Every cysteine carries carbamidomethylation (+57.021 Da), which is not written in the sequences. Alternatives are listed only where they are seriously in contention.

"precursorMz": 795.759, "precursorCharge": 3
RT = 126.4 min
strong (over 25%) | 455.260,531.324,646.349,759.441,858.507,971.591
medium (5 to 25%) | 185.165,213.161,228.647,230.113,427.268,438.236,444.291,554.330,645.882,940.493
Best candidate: AVGNIVTGTDEQTQLVLDSGVLR, probability 90%
Elemental formula: C101H173N29O37 | Calculated monoisotopic mass: 2384.2547 Da | Stretches of unproven order: A1-I5, T7-Q14, G20-R23
What each peak is: 185.165 int IV-CO, 213.161 int IV, 230.113 int QT, 427.268 y4-NH3, 438.236 b5-NH3, 444.291 y4, 455.260 b5, 531.324 y5, 554.330 b6, 646.349 y6, 759.441 y7, 858.507 y8, 971.591 y9

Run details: Derived from Caenorhabditis elegans. The sample: material: whole animals, neuronal proteins labelled by TurboID; genotype: pkc-1(nj3) loss of function; pan-neuronal TurboID; time: young adult; extract: streptavidin-enriched proteins, total peptides. The digestion used trypsin. How were the spectra acquired? On Q Exactive HF, using HCD.